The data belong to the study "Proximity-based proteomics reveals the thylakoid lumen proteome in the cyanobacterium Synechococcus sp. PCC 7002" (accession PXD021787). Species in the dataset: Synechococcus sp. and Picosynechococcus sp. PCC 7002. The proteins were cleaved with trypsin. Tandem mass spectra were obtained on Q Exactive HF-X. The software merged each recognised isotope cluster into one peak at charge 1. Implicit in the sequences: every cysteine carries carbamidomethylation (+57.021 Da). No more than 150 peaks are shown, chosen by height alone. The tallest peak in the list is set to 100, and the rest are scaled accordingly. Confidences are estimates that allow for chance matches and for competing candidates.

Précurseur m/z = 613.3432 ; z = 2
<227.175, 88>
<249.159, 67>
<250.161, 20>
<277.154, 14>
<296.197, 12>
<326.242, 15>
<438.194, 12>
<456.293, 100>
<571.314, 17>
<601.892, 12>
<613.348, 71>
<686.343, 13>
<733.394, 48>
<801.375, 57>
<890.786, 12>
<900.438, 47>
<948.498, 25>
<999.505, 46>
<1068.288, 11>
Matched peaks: 571.314 [y5]; 686.343 [y6]; 801.375 [y7]; 900.438 [y8]; 326.242 [b3]; 277.154 [y5-H2O^2]
Rank 1: VLLVDDEPGIR
Estimated confidence: probable, 90%
Monoisotopic mass: 1224.6714 Da; Share of listed intensity explained: 24%; Cleavages seen: 4 of 10; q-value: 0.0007; Protein match: DNA-binding response regulator (C7K08_01260, A0A2P7EHN4)